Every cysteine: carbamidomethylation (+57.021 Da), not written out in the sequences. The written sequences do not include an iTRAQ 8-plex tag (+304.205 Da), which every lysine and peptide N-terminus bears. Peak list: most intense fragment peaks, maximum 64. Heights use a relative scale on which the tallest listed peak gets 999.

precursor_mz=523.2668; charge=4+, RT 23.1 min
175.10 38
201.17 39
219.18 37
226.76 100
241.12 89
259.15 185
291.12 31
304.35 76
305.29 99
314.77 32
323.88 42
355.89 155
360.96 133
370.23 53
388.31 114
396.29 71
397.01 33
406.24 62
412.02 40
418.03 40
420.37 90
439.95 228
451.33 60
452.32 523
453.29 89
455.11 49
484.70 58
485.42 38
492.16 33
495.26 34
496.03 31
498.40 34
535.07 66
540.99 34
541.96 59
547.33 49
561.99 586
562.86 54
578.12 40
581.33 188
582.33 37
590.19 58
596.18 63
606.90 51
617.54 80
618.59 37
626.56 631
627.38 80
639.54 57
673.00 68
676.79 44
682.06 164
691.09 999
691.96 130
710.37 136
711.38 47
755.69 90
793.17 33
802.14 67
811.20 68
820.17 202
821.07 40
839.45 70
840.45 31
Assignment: M[Oxidation]EEEEDESALKR (secure)
Calculated mass: 2089.0459 Da
Share of listed intensity explained: 64%
Cleavages seen: 8 of 11
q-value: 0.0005
Neutral mass: 2089.038 Da
Fragment assignments: 175.10: y1; 226.76: b1^2+; 355.89: b3^2+; 360.96: y3^2+; 420.37: b4^2+; 439.95: y5^2+; 452.32: b1; 453.29: b1 isotope; 561.99: y7^2+; 581.33: b2; 582.33: b2 isotope; 626.56: y8^2+; 682.06: y9-H2O^2+; 691.09: y9^2+; 710.37: b3; 711.38: b3 isotope; 755.69: y10^2+; 820.17: y11^2+; 839.45: b4; 840.45: b4 isotope

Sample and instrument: The sample originates from Rattus rattus. Sample details: material: INS-1E insulinoma cells; strain: INS-1E. Proteolysis: trypsin. Acquisition: CID on LTQ Orbitrap Velos. The fragment scans are low resolution (about ±0.5 m/z).